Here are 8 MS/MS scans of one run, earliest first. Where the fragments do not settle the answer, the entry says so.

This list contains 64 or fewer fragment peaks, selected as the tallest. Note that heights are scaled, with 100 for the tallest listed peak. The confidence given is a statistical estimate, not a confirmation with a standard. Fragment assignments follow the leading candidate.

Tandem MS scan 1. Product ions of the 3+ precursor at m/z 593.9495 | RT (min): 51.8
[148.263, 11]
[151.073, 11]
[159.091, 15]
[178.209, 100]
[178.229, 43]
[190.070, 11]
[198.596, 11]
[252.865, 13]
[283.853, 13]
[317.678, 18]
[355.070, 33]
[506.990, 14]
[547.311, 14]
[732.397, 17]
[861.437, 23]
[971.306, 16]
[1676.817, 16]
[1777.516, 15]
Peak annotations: 547.311 -> y4, 732.397 -> y7 +GGA, 861.437 -> y8 +E, 159.091 -> imm(W)
Candidate peptides:
  SC[Carbamidomethyl]VSVEWAEGGATK[GG]GK (50%)
  SC[Carbamidomethyl]VSVEWAEGGATKGK[GG] (5%)
  other (45%)

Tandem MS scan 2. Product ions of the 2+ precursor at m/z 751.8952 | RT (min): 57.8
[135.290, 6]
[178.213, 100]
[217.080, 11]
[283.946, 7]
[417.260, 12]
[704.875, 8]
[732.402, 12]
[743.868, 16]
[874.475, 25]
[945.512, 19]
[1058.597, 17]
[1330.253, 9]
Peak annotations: 417.260 -> y2 +K[GG]R, 732.402 -> y5 +LSD, 874.475 -> y7 +AA, 945.512 -> y8 +A, 1058.597 -> y9 +L, 217.080 -> b2 +SE
Candidate peptides:
  SEVELAAALSDK[GG]R (99%)

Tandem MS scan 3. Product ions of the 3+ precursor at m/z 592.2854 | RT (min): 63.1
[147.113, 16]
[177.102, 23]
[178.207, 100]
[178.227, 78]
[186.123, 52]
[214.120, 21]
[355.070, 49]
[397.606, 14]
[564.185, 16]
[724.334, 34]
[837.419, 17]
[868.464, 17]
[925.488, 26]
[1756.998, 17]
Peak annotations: 147.113 -> y1 +K, 868.464 -> y7, 925.488 -> y8 +G, 214.120 -> b2 +NV, 186.123 -> a2
Candidate peptides:
  NVGFESDTGGAFK[GG]GFK (85%)
  other (15%)

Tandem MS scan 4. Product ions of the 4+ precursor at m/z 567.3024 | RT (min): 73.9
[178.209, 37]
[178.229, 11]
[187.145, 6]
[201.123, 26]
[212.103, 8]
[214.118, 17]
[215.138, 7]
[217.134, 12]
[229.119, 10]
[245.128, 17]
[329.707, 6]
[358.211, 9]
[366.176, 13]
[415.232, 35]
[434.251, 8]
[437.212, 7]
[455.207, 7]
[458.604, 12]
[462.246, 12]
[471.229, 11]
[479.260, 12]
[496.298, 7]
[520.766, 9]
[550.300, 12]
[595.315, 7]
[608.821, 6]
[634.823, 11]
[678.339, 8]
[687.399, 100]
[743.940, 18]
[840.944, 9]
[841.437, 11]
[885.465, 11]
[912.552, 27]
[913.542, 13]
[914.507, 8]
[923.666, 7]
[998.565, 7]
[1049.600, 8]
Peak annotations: 415.232 -> y4, 998.565 -> y8, 840.944 -> y14++, 229.119 -> b2 +VE, 520.766 -> b9++, 634.823 -> b11++ +EV, 201.123 -> a2, 358.211 -> internal PFL, 455.207 -> internal PGHY
Candidate peptides:
  VEPFLPGHYEVLDLK[GG]PNGK (90%)

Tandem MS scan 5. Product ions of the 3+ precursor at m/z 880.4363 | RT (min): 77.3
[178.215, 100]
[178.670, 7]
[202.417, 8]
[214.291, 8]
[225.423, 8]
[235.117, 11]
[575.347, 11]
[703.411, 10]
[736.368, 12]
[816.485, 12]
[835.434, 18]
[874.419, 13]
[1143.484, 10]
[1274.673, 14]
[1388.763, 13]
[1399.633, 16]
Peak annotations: 575.347 -> y4, 703.411 -> y5 +Q, 816.485 -> y6 +I, 1274.673 -> y10, 235.117 -> b2 +HP, 736.368 -> b7, 835.434 -> b8 +V, 874.419 -> precursor-H2O+++
Candidate peptides:
  HPSVESVVQC[Carbamidomethyl]EIDEDVIQVSK[GG]K (90%)

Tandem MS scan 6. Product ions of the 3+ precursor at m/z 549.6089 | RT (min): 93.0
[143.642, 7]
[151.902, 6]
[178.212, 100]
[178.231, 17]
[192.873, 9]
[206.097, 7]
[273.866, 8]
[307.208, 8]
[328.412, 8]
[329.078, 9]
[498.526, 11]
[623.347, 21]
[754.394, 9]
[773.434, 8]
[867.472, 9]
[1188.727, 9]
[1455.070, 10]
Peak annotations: 623.347 -> y4, 754.394 -> y5 +M, 867.472 -> y6 +L
Candidate peptides:
  MMEFLQLMSK[GG]FK (75%)
  MMEFLQLMSKFK[GG] (10%)

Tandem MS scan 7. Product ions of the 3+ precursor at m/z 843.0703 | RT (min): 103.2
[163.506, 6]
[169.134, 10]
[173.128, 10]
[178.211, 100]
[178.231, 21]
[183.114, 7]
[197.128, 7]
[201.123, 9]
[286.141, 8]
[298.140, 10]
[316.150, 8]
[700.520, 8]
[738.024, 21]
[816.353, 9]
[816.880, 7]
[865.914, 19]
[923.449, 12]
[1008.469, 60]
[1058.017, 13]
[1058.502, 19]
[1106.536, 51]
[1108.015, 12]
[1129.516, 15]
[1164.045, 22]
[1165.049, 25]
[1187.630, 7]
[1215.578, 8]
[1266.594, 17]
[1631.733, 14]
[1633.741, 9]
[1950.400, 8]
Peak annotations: 1129.516 -> y8, 1266.594 -> y9 +H, 1631.733 -> y12 +SFM, 816.353 -> y12++, 865.914 -> y13++ +V, 1008.469 -> y16++ +GDI, 1058.017 -> y17++ +V, 1106.536 -> y18++ +P, 738.024 -> y18+++, 1164.045 -> y19++ +D, 201.123 -> b2 +VT, 316.150 -> b3 +D, 816.880 -> b15++, 183.114 -> b2-H2O, 298.140 -> b3-H2O, 1058.502 -> b18-NH3++, 173.128 -> a2, 169.134 -> internal PV-CO, 197.128 -> internal PV, 286.141 -> internal GDI
Candidate peptides:
  VTDPVGDIVSFMHSFEEK[GG]YGR (90%)

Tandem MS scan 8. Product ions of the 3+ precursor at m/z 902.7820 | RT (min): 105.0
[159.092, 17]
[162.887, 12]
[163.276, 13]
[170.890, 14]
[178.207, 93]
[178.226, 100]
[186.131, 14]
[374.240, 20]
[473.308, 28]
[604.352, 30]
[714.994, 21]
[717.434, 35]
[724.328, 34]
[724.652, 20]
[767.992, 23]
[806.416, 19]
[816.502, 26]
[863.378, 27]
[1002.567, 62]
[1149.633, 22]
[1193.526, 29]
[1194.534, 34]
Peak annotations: 374.240 -> y3 +QVK, 473.308 -> y4 +V, 604.352 -> y5 +M, 717.434 -> y6 +L, 816.502 -> y7 +V, 1002.567 -> y9 +GE, 1149.633 -> y10 +F
Candidate peptides:
  TTEQDLK[GG]EYFSTFGEVLMVQVK (90%)

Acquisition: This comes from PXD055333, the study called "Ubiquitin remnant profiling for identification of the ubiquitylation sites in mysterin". Sample origin: Homo sapiens. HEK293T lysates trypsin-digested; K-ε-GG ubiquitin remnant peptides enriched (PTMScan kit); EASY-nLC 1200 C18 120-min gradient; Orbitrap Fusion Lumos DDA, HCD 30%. Conditions of this sample: strain: HEK293T; material: cells; genotype: mysterin RING finger and RZ finger mutant (H4014N/H4509A) overexpression; extract: K-ε-GG ubiquitin remnant peptide enrichment. The proteins had been digested by trypsin. Tandem mass spectra were obtained on Orbitrap Fusion Lumos by means of HCD fragmentation.